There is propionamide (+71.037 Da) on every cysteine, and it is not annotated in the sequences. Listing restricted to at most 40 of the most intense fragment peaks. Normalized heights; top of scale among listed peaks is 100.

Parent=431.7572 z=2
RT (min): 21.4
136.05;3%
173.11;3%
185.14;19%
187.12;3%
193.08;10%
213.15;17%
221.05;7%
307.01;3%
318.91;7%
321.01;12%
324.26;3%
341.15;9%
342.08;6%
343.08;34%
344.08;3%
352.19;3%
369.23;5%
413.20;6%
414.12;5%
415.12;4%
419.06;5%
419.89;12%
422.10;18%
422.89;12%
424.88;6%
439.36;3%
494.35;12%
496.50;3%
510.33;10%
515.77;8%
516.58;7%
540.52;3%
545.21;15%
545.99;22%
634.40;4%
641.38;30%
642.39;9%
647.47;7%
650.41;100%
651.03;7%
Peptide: VIGVTM[+15.9949]VK
Conf.: likely
Could also be: n/a
Fragment assignments:
650.41	y6
185.14	a2
213.15	b2
494.35	y4
369.23	b4

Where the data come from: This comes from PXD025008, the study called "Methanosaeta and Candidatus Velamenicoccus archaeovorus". Conditions of this sample: run type: fraction series; organism: Methanosaeta and Candidatus Velamenicoccus archaeovorus (enrichment culture); material: cells; medium: methanogenic medium with limonene as carbon source; fraction: gel slice 10. The digest was prepared with trypsin. The instrument in this experiment was LTQ Orbitrap Velos; ions were fragmented by CID. Fragments were measured at unit resolution, so match them within 0.5 m/z.